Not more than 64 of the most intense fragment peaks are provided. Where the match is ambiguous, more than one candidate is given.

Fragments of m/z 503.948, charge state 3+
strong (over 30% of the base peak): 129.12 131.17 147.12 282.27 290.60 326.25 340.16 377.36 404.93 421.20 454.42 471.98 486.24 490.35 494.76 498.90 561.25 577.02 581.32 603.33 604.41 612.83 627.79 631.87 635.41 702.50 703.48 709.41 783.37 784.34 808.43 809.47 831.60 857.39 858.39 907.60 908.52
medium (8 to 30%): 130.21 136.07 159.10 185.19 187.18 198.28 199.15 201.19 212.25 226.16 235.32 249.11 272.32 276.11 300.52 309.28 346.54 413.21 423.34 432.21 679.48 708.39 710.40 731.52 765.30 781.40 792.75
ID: KQHADVEVILTEK
Certainty: secure, 99%
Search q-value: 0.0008 | Protein: Histone-lysine N-methyltransferase SETD2 (SETD2, Q9BYW2) | Protein's organism: Homo sapiens | Precursor neutral mass: 1508.822 Da
Fragment matches:
- y1, 147.12
- y2, 276.11
- y3, 377.36
- y4, 490.35
- y5, 603.33
- y6, 702.50
- y7, 831.60
- y11(2+), 627.79
- b6, 679.48
- b6(2+), 340.16
- b7, 808.43
- b7(2+), 404.93
- b8, 907.60
- b8(2+), 454.42
- y1-18 or b2(2+), 129.12
- y5 13C, 604.41
- y6 13C, 703.48

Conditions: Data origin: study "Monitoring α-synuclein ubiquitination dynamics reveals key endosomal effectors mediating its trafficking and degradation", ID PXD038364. The sample comes from Homo sapiens. Conditions of this sample: method: HCD, ion trap MS2, MaxQuant peak list partition of pooled runs; content: spectra pooled from all runs. Cleavage enzyme: trypsin. The fragment scans are low resolution (about ±0.5 m/z).